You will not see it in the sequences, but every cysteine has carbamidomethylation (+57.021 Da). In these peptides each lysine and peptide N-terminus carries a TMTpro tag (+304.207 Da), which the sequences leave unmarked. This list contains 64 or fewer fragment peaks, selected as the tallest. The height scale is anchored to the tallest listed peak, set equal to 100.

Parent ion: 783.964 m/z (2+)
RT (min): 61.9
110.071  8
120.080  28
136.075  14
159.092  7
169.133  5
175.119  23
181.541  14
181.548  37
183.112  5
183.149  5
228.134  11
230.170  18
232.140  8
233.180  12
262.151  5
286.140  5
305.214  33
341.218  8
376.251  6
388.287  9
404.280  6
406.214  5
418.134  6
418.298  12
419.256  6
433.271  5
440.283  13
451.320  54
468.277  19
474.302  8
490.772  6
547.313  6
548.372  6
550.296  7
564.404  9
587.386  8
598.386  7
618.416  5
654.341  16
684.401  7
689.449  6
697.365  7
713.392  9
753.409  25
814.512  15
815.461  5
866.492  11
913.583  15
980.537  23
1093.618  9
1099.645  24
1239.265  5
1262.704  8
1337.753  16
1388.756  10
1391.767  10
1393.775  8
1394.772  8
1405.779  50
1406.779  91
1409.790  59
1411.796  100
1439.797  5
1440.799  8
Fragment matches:
175.119 y1
262.151 y2
474.302 y4
587.386 y5
814.512 y7
913.583 y8
1099.645 y10
468.277 b1
654.341 b3
753.409 b4
866.492 b5
980.537 b6
1093.618 b7
684.401 y6-NH3
440.283 a1
286.140 int. GEV
341.218 int. LNL
136.075 immonium Y
305.214 intact tag
Ranked matches:
1. YGEVLNLVLSR | confident, 99%
PTMs: only the fixed ones; Chemical formula: C65[13C]7H120N16[15N]2O20; Calculated monoisotopic mass: 1565.9102 Da; Share of listed intensity explained: 28%; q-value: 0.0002; Protein's organism: Mus musculus; Observed mass: 1565.913 Da; Order taken from the database: G2-E3, V8-L9

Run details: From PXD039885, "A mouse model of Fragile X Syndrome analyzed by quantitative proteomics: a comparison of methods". The material is from Mus musculus. Peptides were produced with trypsin as the protease. Measured on Orbitrap Eclipse (HCD).